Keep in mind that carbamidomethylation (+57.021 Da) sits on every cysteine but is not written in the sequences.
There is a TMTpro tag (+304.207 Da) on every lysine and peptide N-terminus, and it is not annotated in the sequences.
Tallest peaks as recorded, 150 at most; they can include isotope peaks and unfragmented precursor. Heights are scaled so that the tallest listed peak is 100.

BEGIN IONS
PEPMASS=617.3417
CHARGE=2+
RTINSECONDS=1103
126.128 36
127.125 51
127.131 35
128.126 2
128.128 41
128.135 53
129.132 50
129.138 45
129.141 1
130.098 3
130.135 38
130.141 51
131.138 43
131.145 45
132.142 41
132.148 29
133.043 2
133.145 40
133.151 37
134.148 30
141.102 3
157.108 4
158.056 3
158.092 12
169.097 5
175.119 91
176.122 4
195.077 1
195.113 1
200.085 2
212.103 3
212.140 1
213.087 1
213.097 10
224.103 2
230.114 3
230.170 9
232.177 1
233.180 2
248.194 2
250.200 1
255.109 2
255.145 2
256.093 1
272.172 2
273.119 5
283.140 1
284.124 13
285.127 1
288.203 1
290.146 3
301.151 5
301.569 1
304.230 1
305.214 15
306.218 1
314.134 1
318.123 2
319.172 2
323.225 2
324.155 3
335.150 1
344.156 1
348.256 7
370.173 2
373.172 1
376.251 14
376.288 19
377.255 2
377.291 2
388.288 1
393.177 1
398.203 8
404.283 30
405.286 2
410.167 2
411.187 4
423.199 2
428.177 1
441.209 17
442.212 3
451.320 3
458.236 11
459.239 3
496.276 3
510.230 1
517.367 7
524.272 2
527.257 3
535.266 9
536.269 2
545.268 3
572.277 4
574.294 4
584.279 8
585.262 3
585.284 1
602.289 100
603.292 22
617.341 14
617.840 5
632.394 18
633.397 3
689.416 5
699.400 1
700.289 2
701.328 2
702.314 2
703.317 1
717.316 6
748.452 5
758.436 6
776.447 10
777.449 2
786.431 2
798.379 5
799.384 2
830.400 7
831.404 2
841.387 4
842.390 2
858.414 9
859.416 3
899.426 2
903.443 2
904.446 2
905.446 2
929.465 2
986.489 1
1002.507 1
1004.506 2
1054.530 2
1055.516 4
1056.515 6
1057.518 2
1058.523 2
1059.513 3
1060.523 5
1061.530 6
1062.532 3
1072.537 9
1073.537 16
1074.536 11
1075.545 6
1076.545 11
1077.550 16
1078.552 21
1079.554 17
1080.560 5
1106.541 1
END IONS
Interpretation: VIDGSPADR, probability 99%
Mods: only the fixed ones
Mass error: +0.2 ppm
Peaks accounted for: 175.119 is y1 | 290.146 is y2 | 458.236 is y4 | 545.268 is y5 | 602.289 is y6 | 717.316 is y7 | 830.400 is y8 | 404.283 is b1 | 517.367 is b2 | 632.394 is b3 | 689.416 is b4 | 776.447 is b5 | 157.108 is y1-H2O | 158.092 is y1-NH3 | 273.119 is y2-NH3 | 344.156 is y3-NH3 | 441.209 is y4-NH3 | 527.257 is y5-H2O | 584.279 is y6-H2O | 585.262 is y6-NH3 | 700.289 is y7-NH3 | 758.436 is b5-H2O | 376.288 is a1 | 748.452 is a5 | 617.341 is precursor++ | 141.102 is int(PA-CO) | 169.097 is int(PA) | 284.124 is int(PAD) | 373.172 is int(IDGS) | 305.214 is tag ion | 126.128 is tag reporter | 127.125 is tag reporter | 127.131 is tag reporter | 128.126 is tag reporter | 128.128 is tag reporter | 128.135 is tag reporter | 129.132 is tag reporter | 129.138 is tag reporter | 129.141 is tag reporter | 130.135 is tag reporter | 130.141 is tag reporter | 131.138 is tag reporter | 131.145 is tag reporter | 132.142 is tag reporter | 132.148 is tag reporter | 133.145 is tag reporter | 133.151 is tag reporter | 134.148 is tag reporter | 176.122 is y1 M+1 | 285.127 is int(PAD) M+1 | 306.218 is tag ion M+1 | 377.291 is a1 M+1 | 405.286 is b1 M+1 | 442.212 is y4-NH3 M+1 | 459.239 is y4 M+1 | 585.284 is y6-H2O M+1 | 603.292 is y6 M+1 | 617.840 is precursor++ M+1 | 633.397 is b3 M+1 | 777.449 is b5 M+1 | 831.404 is y8 M+1

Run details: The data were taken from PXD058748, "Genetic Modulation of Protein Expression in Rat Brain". The specimen is from Rattus norvegicus. Sample conditions: material: whole brain. For digestion, trypsin was used. Spectra were acquired by HCD fragmentation; the instrument was Orbitrap Fusion.